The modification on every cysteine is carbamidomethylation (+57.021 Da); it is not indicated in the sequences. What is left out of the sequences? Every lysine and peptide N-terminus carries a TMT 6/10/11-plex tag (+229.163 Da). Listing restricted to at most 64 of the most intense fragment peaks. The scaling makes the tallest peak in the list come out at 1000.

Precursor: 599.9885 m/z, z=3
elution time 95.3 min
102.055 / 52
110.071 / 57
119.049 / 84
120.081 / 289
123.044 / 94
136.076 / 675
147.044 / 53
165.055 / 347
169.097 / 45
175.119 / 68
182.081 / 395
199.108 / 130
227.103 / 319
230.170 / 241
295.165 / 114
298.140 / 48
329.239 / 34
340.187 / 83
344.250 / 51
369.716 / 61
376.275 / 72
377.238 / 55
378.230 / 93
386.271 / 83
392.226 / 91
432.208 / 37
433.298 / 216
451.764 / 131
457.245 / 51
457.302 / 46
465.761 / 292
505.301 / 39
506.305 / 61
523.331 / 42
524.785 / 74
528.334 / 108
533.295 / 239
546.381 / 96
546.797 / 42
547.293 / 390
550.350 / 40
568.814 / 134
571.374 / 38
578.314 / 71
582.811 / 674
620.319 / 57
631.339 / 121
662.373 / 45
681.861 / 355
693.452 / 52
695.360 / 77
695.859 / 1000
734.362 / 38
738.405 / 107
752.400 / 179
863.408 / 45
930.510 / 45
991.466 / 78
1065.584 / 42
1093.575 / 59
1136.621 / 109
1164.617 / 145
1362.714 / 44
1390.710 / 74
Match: RHPYFYAPELLY
Match probability: 0.99
Other possibilities: none
Modified residues: only the fixed ones
Molecular formula: C86[13C]4H125N18[15N]O20
Calculated monoisotopic mass: 1796.9453 Da
Precursor mass error: -0.9 ppm
Matched intensity: 65%
Bond coverage: 10 of 11
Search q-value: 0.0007
Stretches of unproven order: P3-Y4
Peak labels:
y1+: 182.081
y2+: 295.165
b1+: 386.271
b2+: 523.331
b4++: 392.226
b5+: 930.510
b5++: 465.761
b6+: 1093.575
b6++: 547.293
b7+: 1164.617
b7++: 582.811
b8++: 631.339
b9+: 1390.710
b9++: 695.859
b10++: 752.400
b2-NH3+: 506.305
b5-NH3++: 457.245
a6+: 1065.584
a7+: 1136.621
a9+: 1362.714
int. AP: 169.097
int. PE-CO: 199.108
int. PE: 227.103
int. APE: 298.140
int. PEL: 340.187
immonium E: 102.055
immonium H: 110.071
immonium F: 120.081
immonium Y: 136.076
whole tag: 230.170

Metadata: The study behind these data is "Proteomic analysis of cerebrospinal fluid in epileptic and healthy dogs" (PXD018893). Source organism: Canis lupus familiaris. Sample conditions: material: cerebrospinal fluid. Peptides were generated by digestion with trypsin. Run on Q Exactive Plus.